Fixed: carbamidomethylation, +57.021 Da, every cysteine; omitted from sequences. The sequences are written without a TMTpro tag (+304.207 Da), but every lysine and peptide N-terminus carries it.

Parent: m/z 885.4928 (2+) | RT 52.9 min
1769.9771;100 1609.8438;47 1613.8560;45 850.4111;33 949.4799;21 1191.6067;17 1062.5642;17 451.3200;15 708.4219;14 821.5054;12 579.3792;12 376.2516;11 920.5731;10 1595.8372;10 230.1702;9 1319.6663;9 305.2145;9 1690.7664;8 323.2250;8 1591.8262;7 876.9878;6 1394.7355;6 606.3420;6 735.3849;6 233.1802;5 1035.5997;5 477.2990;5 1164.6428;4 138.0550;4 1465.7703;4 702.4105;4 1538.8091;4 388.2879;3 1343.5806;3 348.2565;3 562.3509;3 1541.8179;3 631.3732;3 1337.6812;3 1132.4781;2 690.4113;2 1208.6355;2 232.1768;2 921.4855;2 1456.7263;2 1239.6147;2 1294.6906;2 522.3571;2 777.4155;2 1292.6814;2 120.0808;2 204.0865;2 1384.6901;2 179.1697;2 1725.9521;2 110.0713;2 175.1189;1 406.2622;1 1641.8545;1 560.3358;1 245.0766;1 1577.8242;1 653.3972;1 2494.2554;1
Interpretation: ATEEDVLEQK
How sure: confident
Modified residues: only the fixed ones; Calculated mass: 1768.9704 Da; Intensity explained: 61%; Precursor neutral mass: 1768.971 Da; Order not fixed by the main ion series: none
Peak annotations: 245.0766 int(ED) | 305.2145 whole tag | 348.2565 a(1) | 376.2516 b(1) | 451.3200 y(1) | 477.2990 b(2) | 562.3509 y(2)-NH3 | 579.3792 y(2) | 606.3420 b(3) | 690.4113 y(3)-H2O | 708.4219 y(3) | 735.3849 b(4) | 821.5054 y(4) | 850.4111 b(5) | 876.9878 prec-NH3^2+ | 920.5731 y(5) | 921.4855 a(6) | 949.4799 b(6) | 1035.5997 y(6) | 1062.5642 b(7) | 1164.6428 y(7) | 1191.6067 b(8) | 1319.6663 b(9) | 1394.7355 y(9) | 1769.9771 prec

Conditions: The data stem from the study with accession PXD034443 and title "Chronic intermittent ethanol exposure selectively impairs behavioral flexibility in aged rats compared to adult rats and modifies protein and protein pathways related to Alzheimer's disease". The sample originates from Rattus norvegicus. Proteolytic enzyme: trypsin. Which instrument? Q Exactive HF.